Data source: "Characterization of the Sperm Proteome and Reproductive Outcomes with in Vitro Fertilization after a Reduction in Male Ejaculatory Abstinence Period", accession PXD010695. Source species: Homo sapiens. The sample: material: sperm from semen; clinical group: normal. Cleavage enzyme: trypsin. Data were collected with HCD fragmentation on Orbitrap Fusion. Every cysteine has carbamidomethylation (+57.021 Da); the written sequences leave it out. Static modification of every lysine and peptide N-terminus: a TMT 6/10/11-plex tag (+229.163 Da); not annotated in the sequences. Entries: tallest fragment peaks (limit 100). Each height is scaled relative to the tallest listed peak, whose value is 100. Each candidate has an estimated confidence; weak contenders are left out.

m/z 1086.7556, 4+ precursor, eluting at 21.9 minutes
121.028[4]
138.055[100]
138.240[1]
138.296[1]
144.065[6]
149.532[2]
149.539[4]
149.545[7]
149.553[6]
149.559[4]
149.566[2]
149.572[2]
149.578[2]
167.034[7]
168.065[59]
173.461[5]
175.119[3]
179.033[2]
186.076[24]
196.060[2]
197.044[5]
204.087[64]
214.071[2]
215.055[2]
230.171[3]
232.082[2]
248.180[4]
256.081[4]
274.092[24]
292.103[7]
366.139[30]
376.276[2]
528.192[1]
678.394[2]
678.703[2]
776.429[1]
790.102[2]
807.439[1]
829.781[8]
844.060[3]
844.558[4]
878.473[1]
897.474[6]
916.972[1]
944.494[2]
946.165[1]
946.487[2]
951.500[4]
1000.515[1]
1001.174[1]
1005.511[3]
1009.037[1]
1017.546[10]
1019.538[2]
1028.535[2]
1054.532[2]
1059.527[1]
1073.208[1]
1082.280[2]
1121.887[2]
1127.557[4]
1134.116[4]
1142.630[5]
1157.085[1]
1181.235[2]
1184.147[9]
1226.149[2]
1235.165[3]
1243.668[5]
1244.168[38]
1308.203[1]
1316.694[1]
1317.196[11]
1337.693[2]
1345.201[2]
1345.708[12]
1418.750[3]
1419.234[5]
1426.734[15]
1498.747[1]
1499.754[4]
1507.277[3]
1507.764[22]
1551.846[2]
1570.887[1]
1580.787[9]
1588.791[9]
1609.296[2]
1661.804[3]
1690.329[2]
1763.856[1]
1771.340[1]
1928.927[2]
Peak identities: 175.12 = y1 +R, 678.39 = y5, 807.44 = y6 +E, 944.49 = y7 +H, 1551.85 = y10 +SYK, 776.43 = y10++, 138.06 = oxonium HexNAc fragment, 144.07 = oxonium HexNAc fragment, 168.07 = oxonium HexNAc-2H2O, 186.08 = oxonium HexNAc-H2O, 204.09 = oxonium HexNAc, 274.09 = oxonium NeuAc-H2O, 292.10 = oxonium NeuAc, 366.14 = oxonium HexHexNAc, 528.19 = oxonium Hex2HexNAc, 829.78 = Y1+++, 878.47 = Y1+Fuc+++, 897.47 = Y2+++, 946.17 = Y2+Fuc+++, 951.50 = Y3+++, 1005.51 = Y4+++, 1059.53 = Y5+++, 1142.63 = Y0++, 1244.17 = Y1++, 1317.20 = Y1+Fuc++, 1345.71 = Y2++, 1418.75 = Y2+Fuc++, 1426.73 = Y3++, 1507.76 = Y4++, 1588.79 = Y5++, 230.17 = cleaved tag
Peptide: FLN(HexNAc4Hex5Fuc1NeuAc1)ESYKHEQVYIR (0.90)
Modified residues: an N-glycan of composition HexNAc4Hex5Fuc1NeuAc1 on N3 | Elemental formula: C179[13C]8H293N29[15N]2O85 | Calculated monoisotopic mass: 4342.9767 Da | Mass error: +3.8 ppm | Intensity explained: 72% | Protein match: Prostatic acid phosphatase (ACP3, P15309) | Species: Homo sapiens | Neutral mass: 4342.993 Da